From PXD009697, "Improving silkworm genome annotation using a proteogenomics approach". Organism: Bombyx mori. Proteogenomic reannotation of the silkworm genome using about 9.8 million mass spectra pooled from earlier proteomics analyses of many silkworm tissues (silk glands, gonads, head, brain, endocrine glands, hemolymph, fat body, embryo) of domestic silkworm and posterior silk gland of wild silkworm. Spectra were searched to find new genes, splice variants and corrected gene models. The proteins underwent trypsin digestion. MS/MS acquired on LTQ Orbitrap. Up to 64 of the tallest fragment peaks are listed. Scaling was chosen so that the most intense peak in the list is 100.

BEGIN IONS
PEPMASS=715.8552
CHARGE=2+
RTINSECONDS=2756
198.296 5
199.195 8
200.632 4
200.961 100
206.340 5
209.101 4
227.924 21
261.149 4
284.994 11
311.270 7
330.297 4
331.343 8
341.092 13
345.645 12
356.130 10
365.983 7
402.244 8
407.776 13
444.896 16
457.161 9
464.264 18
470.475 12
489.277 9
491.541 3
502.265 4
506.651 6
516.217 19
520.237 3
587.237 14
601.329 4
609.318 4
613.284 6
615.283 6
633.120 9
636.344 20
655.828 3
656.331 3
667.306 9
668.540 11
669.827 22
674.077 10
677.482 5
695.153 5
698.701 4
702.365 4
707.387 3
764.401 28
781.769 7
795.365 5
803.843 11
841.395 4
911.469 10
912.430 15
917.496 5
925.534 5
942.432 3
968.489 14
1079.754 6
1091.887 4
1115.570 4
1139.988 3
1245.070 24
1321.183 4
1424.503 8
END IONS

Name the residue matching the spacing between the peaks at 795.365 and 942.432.
With a residue mass of 147.068, phenylalanine (F) matches the gap of 147.067.

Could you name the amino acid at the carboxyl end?
R, that is, arginine.

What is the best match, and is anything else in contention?
1. LSDFGFGAFSGLGR, confident

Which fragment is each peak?
402.244 (y4); 489.277 (y5); 520.237 (b5); 636.344 (y6); 667.306 (b6); 707.387 (y7); 764.401 (y8); 795.365 (b8); 911.469 (y9); 942.432 (b9); 968.489 (y10)